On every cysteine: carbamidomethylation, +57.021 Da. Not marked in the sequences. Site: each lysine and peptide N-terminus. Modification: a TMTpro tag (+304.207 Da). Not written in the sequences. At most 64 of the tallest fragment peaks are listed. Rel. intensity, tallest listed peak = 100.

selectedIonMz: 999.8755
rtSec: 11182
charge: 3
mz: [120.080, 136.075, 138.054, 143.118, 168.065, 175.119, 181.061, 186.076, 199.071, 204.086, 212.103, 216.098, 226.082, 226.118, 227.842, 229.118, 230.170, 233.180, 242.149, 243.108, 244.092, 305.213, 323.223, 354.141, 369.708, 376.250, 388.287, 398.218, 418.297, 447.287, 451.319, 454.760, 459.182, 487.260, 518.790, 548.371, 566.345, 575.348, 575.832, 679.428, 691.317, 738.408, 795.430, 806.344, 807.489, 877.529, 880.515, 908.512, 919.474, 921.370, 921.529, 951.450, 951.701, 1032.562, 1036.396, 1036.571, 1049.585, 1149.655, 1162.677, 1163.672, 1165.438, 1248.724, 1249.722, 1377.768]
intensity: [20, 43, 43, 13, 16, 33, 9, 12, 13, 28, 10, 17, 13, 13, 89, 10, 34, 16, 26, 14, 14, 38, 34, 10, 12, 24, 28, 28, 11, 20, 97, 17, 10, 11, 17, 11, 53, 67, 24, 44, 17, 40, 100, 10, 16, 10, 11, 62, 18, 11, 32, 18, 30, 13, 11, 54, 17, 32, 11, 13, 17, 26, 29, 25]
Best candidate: AAQYGLQLVESQNELQNQLDK [99%]
Formula: C118[13C]14H215N31[15N]4O43 | Error: -0.6 ppm | Matched intensity: 58% | Bond coverage: 17 of 20 | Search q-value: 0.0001 | Source protein: Protein Spindly (SPDL1, Q96EA4) | Location: 23-43 | Precursor neutral mass: 2996.605 Da | Order not fixed by the main ion series: S11-E14
Interpreted peaks:
136.075,immonium Y
216.098,SQ internal
226.082,NE-H2O internal
229.118,VE internal
242.149,LQ internal
243.108,QN internal
244.092,NE internal
305.213,whole tag
376.250,b1
447.287,b2
451.319,y1
459.182,ESQN internal
566.345,y2
575.348,b3
679.428,y3
738.408,b4
795.430,b5
807.489,y4
880.515,a6
908.512,b6
921.529,y5
1032.562,y6-NH3
1036.571,b7
1049.585,y6
1149.655,b8
1162.677,y7
1163.672,y7 iso1
1248.724,b9
1249.722,b9 iso1
1377.768,b10

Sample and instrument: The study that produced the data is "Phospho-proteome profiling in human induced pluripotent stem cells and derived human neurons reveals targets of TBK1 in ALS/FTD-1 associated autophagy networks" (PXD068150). Sample origin: Homo sapiens. Recorded for this sample: method: TMTpro 18-plex, Orbitrap HCD MS2. Proteins were cut into peptides with trypsin. Note that fragmentation was by HCD.